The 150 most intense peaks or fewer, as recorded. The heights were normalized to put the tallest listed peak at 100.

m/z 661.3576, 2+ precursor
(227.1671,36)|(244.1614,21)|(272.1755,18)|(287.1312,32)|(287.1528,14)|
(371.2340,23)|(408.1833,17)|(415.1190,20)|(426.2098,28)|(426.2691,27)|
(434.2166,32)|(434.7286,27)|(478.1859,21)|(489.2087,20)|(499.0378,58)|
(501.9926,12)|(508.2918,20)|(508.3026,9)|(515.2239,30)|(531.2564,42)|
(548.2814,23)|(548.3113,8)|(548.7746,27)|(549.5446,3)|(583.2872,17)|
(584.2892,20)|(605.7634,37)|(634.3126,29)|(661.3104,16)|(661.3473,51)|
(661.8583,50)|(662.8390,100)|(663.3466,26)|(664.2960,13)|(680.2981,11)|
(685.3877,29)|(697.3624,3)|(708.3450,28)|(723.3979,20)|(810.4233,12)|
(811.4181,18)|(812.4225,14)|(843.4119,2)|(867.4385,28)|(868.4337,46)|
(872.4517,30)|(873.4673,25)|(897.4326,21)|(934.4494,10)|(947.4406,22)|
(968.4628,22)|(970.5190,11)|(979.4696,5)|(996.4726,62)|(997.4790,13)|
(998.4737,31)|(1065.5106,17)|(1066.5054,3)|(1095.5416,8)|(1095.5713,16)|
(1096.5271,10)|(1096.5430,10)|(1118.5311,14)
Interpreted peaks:
* 272.1755 = y2
* 371.2340 = y3
* 508.3026 = y4
* 723.3979 = y6
* 810.4233 = y7
* 867.4385 = y8
* 434.2166 = y8^2
* 996.4726 = y9
* 1095.5416 = y10
* 548.2814 = y10^2
* 979.4696 = y9-NH3
* 934.4494 = b9-NH3
* 997.4790 = y9 13C
* 1096.5430 = y10 13C
Candidates, best first:
1) LLVEGSSQHVPR 99%
Modifications: none | Molecular formula: C57H96N18O18 | Theoretical neutral mass: 1320.7150 Da | Error: -10.8 ppm | Intensity explained: 18% | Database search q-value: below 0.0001 | Residues whose order the peaks leave open: S7-Q8, P11-R12

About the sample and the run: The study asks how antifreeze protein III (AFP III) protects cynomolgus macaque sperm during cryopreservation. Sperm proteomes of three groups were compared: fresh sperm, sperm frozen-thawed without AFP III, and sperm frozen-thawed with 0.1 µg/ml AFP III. Enzymatic digestion was performed using trypsin. MS/MS acquired on timsTOF Pro.